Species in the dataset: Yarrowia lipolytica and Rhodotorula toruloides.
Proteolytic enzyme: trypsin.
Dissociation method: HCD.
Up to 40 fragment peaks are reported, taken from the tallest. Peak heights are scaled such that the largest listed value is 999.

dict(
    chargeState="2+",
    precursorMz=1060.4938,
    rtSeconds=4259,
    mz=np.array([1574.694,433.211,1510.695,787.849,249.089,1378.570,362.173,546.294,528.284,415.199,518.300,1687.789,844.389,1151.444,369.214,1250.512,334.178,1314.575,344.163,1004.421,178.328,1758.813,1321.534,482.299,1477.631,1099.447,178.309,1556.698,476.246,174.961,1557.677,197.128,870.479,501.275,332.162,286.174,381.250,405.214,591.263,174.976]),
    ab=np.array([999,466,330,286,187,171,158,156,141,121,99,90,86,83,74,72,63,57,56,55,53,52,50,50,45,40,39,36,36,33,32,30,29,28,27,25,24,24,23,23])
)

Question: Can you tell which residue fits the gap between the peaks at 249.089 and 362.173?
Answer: The step is 113.084; leucine or isoleucine (L/I) has residue mass 113.084 and matches it.

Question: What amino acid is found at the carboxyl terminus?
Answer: Lysine, written K.

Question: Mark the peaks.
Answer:
m/z 1574.694: y(15)
m/z 433.211: b(4)
m/z 1510.695: y(15)-CH4SO
m/z 787.849: y(15)++
m/z 249.089: b(2)
m/z 1378.570: y(13)
m/z 362.173: b(3)
m/z 546.294: b(5)
m/z 528.284: b(5)-H2O
m/z 415.199: b(4)-H2O
m/z 518.300: a(5)
m/z 1687.789: y(16)
m/z 844.389: y(16)++
m/z 1151.444: y(10)
m/z 369.214: b(4)-CH4SO
m/z 1250.512: y(11)
m/z 334.178: a(3)
m/z 1314.575: y(13)-CH4SO
m/z 344.163: b(3)-H2O
m/z 1004.421: y(9)
m/z 1321.534: y(12)
m/z 482.299: b(5)-CH4SO
m/z 1477.631: y(14)
m/z 1556.698: y(15)-H2O
m/z 476.246: y(5)
m/z 1557.677: y(15)-NH3
m/z 197.128: internal PV
m/z 870.479: b(9)
m/z 286.174: internal TLA
m/z 381.250: internal ALPV
m/z 405.214: a(4)
m/z 591.263: y(6)

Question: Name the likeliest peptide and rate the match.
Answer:
* M(ox)TLALPVGAVM(ox)NC(nem)ADNSGAK (99%)

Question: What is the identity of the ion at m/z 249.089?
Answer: The peak at m/z 249.089 comes from b(2), that is, the first 2 residues (MT), charge 1+.

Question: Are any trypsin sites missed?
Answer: Count: 0.

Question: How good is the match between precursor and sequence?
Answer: The calculated value is m/z 1060.4947, and the resulting error is -0.8 ppm.